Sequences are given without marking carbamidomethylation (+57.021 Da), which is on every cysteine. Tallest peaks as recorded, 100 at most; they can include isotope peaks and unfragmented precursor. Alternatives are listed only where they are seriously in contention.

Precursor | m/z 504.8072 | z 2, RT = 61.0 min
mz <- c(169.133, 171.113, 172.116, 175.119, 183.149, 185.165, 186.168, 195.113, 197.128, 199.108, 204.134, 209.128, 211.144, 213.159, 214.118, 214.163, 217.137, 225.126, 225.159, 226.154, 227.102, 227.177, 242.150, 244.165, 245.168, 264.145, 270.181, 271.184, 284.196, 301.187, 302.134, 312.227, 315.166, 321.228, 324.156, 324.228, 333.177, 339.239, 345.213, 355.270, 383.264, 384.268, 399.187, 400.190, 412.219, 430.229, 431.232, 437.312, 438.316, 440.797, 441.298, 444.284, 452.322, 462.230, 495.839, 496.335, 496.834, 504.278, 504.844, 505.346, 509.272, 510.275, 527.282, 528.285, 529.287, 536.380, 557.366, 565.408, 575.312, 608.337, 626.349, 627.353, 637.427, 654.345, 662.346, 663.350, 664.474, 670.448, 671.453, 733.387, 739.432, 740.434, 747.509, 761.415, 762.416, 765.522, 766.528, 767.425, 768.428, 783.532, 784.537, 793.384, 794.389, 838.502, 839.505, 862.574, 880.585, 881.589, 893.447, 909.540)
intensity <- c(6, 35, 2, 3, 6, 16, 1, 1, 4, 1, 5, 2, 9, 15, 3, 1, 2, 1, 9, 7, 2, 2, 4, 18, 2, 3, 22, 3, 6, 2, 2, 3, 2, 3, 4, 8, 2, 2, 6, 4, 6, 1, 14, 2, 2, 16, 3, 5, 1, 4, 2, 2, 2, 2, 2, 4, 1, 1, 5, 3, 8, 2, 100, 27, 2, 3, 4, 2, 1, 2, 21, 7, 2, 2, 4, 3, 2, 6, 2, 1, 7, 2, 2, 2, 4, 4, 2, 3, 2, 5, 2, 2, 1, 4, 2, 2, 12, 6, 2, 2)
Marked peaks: 169.133 is int(VP-CO) | 171.113 is b2 | 172.116 is b2 iso1 | 185.165 is int(VI-CO) | 186.168 is int(VI-CO) iso1 | 195.113 is int(PP) | 197.128 is int(VP) | 199.108 is int(PE-CO) | 204.134 is y2 | 213.159 is int(VI) | 214.163 is int(VI) iso1 | 227.102 is int(PE) | 264.145 is y5^2 | 270.181 is b3 | 271.184 is b3 iso1 | 284.196 is int(AVI) | 312.227 is int(VIV) | 315.166 is y3-H2O | 324.156 is int(PPE) | 333.177 is y3 | 355.270 is a4 | 383.264 is b4 | 384.268 is b4 iso1 | 412.219 is y4-H2O | 430.229 is y4 | 431.232 is y4 iso1 | 509.272 is y5-H2O | 510.275 is y5-H2O iso1 | 527.282 is y5 | 528.285 is y5 iso1 | 529.287 is y5 iso2 | 608.337 is y6-H2O | 626.349 is y6 | 627.353 is y6 iso1 | 739.432 is y7 | 740.434 is y7 iso1 | 838.502 is y8 | 839.505 is y8 iso1 | 909.540 is y9
ID: VAVIVPPEGK (0.99)
Formula: C47H81N11O13
Precursor error: -1.7 ppm
Matched intensity: 61%
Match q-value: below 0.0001
Species: Ruegeria pomeroyi
Residues the ladder does not order: G9-K10
Probably mixed in: KPLILVTPK, charge 2, m/z 504.84; its peaks: 226.154 is b2 | 244.165 is y2 | 339.239 is b3 | 345.213 is y3 | 444.284 is y4 | 452.322 is b4 | 557.366 is y5 | 565.408 is b5 | 664.474 is b6 | 670.448 is y6 | 765.522 is b7 | 783.532 is y7 | 862.574 is b8 | 880.585 is y8

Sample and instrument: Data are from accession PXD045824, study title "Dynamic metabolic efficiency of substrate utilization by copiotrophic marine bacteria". Organisms in this study: Alteromonas macleodii and Ruegeria pomeroyi DSS-3. Sample conditions: strain: DSS-3; material: cells; medium: acetate. The proteins had been digested by trypsin. For these measurements the instrument was Orbitrap Fusion.